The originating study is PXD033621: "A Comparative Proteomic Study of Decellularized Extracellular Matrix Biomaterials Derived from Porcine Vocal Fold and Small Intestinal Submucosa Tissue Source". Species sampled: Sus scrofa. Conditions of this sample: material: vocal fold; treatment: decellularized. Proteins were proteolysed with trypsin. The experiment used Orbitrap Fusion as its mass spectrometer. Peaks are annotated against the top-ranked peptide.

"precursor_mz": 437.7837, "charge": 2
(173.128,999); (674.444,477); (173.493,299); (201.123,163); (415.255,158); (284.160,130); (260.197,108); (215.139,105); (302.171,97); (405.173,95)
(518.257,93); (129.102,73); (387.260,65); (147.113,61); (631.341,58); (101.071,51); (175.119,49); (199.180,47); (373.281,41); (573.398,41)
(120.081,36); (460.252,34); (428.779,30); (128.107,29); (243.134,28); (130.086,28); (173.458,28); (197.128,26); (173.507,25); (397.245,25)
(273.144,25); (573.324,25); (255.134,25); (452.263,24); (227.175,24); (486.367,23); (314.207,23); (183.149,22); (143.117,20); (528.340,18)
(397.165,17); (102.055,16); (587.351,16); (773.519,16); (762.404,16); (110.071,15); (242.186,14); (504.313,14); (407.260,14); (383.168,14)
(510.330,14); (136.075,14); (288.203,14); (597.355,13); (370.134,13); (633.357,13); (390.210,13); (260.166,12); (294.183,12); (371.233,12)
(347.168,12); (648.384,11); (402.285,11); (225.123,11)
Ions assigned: {"129.102": "y1-H2O", "130.086": "y1-NH3", "147.113": "y1", "173.128": "a2", "199.180": "LI-CO internal", "201.123": "b2", "227.175": "LI internal", "242.186": "y2-H2O", "260.197": "y2", "284.160": "b3-H2O", "302.171": "b3", "314.207": "SLI internal", "373.281": "y3", "387.260": "y7²⁺", "415.255": "TSLI internal", "428.779": "prec-H2O²⁺", "486.367": "y4", "573.398": "y5", "597.355": "b6-H2O", "674.444": "y6", "773.519": "y7"}
Suggested sequence: TVTSLIIK [99%]
Modified residues: none
Chemical formula: C40H75N9O12
Calculated monoisotopic mass: 873.5535 Da
Precursor mass error: -0.8 ppm
Measured neutral mass: 873.553 Da
Residues whose order the peaks leave open: none